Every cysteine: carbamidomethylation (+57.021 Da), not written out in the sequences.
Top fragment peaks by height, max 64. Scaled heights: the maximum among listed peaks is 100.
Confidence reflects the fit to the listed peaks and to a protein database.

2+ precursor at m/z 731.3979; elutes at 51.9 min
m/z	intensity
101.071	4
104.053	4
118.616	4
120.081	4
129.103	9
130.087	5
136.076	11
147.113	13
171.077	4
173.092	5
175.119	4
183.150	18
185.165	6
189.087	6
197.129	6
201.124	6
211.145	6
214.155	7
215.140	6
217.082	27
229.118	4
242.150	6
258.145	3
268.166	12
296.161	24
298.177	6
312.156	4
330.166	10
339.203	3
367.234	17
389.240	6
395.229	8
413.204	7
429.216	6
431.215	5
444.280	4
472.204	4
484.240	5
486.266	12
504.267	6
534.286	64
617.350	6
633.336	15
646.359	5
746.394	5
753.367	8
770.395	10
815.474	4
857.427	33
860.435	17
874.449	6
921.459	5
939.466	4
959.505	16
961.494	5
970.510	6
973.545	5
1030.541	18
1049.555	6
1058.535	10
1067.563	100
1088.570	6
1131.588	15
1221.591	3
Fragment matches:
101.071	imm Q
120.081	imm F
129.103	y1-H2O
130.087	y1-NH3
147.113	y1
183.150	int PI-CO
197.129	int VP
201.124	y2-NH3
211.145	int PI
268.166	a3
296.161	b3
298.177	y3-NH3
367.234	a4
395.229	b4
429.216	y9 2+
486.266	y6
534.286	y11 2+
633.336	y7
753.367	y8-NH3
770.395	y8
857.427	y9
959.505	b9-NH3
970.510	y10
1049.555	y11-H2O
1067.563	y11
Peptide matches:
1. [-17.0265]-QALVPISHFGGGPAK (confidence 0.99)
Modified residues: cyclisation to pyroglutamate on the N-terminus; Calculated mass: 1460.7776 Da; Precursor error: +2.5 ppm; Bond coverage: 8 of 14; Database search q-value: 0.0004; Neutral mass: 1460.781 Da; Order not fixed by the main ion series: Q1-L3, G10-A14
Looks chimeric with: TDLTAVNELDLEK/2 at m/z 730.88, with b2 217.082, b3 330.166, y3 389.240, b4 431.215, y4 504.267, y5 617.350, y6 746.394, y7 860.435, y9 1030.541, y10 1131.588

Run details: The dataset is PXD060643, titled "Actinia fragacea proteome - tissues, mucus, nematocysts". Derived from Actinia fragacea. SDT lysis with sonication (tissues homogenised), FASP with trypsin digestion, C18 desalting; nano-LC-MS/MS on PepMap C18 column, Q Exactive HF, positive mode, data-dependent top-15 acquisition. Protease used: trypsin. These are HCD spectra acquired on Q Exactive HF.